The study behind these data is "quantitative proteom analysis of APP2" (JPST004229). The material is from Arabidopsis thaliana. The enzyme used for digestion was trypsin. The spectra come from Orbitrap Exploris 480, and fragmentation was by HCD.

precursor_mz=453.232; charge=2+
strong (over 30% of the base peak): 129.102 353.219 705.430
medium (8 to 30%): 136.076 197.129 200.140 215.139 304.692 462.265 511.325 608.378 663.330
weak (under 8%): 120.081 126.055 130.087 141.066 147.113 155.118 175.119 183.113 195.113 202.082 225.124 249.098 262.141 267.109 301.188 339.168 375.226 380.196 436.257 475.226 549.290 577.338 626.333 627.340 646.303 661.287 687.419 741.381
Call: ELNSSLDK
Confidence: 99%
Modified residues: none
Chemical formula: C37H64N10O16
Cleavages seen: 6 of 7
Order not shown by the fragments: E1-L2
Fragment ions:
129.10: y1-H2O
130.09: y1-NH3
147.11: y1
215.14: a2
225.12: b2-H2O
262.14: y2
339.17: b3-H2O
375.23: y3
380.20: y7-NH3++
462.27: y4
549.29: y5
646.30: y6-NH3
663.33: y6